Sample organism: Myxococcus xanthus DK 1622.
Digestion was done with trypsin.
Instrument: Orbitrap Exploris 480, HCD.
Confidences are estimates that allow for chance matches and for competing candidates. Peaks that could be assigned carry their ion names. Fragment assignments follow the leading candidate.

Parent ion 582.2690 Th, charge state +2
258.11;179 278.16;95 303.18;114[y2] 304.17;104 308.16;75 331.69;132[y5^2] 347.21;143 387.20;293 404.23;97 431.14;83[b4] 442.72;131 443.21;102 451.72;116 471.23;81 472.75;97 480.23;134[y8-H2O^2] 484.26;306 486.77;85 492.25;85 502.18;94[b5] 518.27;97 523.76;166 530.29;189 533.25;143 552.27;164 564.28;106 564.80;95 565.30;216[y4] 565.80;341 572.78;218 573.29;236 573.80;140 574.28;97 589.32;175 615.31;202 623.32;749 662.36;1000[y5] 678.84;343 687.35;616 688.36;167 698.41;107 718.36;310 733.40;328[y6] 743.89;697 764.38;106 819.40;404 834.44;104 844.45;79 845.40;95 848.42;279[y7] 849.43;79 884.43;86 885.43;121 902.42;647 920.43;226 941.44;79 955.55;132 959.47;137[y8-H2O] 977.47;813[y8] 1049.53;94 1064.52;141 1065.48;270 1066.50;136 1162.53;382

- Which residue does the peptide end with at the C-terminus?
  It is arginine (R).

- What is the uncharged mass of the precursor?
  1162.523 Da, obtained as 2 × (m/z − 1.00728).

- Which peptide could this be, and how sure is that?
  ADEDAPYVQR
Est. probability: 0.99

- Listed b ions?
  b4 and b5.

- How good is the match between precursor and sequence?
  The calculated value is m/z 582.2700, and the resulting error is -1.7 ppm.

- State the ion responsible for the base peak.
  At m/z 662.36: y5, corresponding to the last 5 residues (PYVQR), charge 1+.

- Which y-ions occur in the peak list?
  y2, y4, y5, y6, y7 and y8.